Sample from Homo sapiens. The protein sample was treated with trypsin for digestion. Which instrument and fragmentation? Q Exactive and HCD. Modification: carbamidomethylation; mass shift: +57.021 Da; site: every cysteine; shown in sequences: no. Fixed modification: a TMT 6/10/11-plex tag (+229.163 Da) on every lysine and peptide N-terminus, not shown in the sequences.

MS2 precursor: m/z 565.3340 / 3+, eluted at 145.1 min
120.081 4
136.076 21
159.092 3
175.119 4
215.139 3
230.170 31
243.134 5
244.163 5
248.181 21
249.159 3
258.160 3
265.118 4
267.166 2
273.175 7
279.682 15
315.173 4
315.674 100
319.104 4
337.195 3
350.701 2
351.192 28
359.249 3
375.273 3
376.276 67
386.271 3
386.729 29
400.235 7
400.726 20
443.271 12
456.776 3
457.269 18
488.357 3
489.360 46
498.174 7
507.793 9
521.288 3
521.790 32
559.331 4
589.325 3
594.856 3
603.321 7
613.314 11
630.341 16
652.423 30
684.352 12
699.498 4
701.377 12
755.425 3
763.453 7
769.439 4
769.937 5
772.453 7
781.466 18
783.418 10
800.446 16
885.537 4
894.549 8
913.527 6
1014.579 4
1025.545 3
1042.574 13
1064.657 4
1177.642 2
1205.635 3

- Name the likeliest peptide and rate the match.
  REDAVLEYLK
Match confidence: 99%

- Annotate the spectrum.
  - y(1)+, 376.276
- y(2)+, 489.360
- y(3)+, 652.423
- y(4)+, 781.466
- y(5)+, 894.549
- y(7)+, 1064.657
- b(1)+, 386.271
- b(2)++, 258.160
- b(3)+, 630.341
- b(3)++, 315.674
- b(4)+, 701.377
- b(4)++, 351.192
- b(5)+, 800.446
- b(5)++, 400.726
- b(6)+, 913.527
- b(6)++, 457.269
- b(7)+, 1042.574
- b(7)++, 521.790
- b(8)+, 1205.635
- b(8)++, 603.321
- y(1)-NH3+, 359.249
- y(4)-H2O+, 763.453
- b(3)-NH3+, 613.314
- b(4)-NH3+, 684.352
- b(5)-NH3+, 783.418
- b(7)-NH3+, 1025.545
- a(5)+, 772.453
- a(6)+, 885.537
- a(7)+, 1014.579
- a(8)+, 1177.642
- p-H2O+++, 559.331
- int(LE-CO), 215.139
- int(LE), 243.134
- immonium Y, 136.076
- whole tag, 230.170

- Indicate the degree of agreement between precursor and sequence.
  Theory gives m/z 565.3345; the error is then -0.9 ppm.

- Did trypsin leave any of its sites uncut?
  1 missed, following R1.